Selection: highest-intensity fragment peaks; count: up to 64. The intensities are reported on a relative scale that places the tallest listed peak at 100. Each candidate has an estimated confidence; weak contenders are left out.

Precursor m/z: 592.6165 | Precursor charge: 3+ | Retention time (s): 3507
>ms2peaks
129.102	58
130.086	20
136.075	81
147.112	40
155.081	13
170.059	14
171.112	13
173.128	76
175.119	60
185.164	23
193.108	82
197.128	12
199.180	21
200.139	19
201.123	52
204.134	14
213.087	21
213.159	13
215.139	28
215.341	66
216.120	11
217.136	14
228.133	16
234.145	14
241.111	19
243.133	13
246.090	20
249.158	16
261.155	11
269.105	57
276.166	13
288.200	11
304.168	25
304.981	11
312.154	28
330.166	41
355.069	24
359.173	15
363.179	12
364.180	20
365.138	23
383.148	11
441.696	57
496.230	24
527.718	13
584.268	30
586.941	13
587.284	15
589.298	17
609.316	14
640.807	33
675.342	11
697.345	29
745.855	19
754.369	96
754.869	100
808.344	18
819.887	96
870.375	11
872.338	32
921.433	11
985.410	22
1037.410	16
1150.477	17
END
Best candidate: HMNLILGDC[+57.0215]DEFRR
Conf.: 99%
Close rivals: n/a
Monoisotopic mass: 1774.8243 Da; Error: +1.9 ppm; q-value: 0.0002; Order not fixed by the main ion series: G7-D8, C9-D10, E11-R13
Annotated peaks:
| m/z | ion |
|---|---|
| 175.119 | y1 |
| 241.111 | a2 |
| 269.105 | b2 |
| 304.168 | y4^2 |
| 359.173 | int. MNL |
| 365.138 | b3-18 |
| 383.148 | b3 |
| 441.696 | y6^2 |
| 496.230 | b4 |
| 527.718 | y8^2 |
| 584.268 | y9^2 |
| 586.941 | prec-17^3 |
| 609.316 | b5 |
| 640.807 | y10^2 |
| 697.345 | y11^2 |
| 745.855 | y12-17^2 |
| 754.369 | y12^2 |
| 754.869 | y12^2 isotope |
| 819.887 | y13^2 |
| 1037.410 | y8-17 |
| 1150.477 | y9-17 |

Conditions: Peptides were generated by digestion with trypsin. Data were collected with HCD fragmentation on Q Exactive HF-X.